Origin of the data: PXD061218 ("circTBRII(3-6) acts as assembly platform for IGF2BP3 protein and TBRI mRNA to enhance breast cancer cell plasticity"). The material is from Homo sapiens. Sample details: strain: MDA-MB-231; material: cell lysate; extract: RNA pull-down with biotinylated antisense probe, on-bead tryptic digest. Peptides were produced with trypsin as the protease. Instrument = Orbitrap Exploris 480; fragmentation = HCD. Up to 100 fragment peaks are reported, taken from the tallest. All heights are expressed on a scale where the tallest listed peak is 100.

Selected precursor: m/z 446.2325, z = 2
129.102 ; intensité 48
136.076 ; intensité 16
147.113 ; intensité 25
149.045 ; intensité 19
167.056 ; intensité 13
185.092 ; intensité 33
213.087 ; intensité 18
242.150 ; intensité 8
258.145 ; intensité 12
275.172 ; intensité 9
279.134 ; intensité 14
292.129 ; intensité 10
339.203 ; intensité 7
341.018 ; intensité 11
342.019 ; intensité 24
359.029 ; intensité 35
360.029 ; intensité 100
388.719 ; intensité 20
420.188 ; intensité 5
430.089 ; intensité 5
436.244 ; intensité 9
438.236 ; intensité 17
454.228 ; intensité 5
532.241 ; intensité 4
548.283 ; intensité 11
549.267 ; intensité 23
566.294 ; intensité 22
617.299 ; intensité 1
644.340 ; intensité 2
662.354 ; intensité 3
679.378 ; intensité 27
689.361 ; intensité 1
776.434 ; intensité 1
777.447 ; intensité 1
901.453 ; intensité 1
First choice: DPLQYQK
Assignment confidence: 0.99
Runners-up: none found
Mods: none
Precursor error: +0.7 ppm
Intensity explained: 57%
Bonds covered: 6 of 6
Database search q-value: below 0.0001
Source protein: RecQ-mediated genome instability protein 1 (RMI1, Q9H9A7)
Neutral mass: 890.450 Da
Order not shown by the fragments: none
Peaks accounted for:
  129.102 y1-H2O
  185.092 a2
  679.378 y5
  147.113 y1
  549.267 y4-NH3
  566.294 y4
  388.719 y6++
  213.087 b2
  438.236 y3
  136.076 imm(Y)
  258.145 y2-NH3
  548.283 y4-H2O
  292.129 internal QY
  275.172 y2
  242.150 internal LQ
  339.203 internal PLQ
  420.188 internal QYQ
  454.228 b4
  662.354 y5-NH3
  776.434 y6
  617.299 b5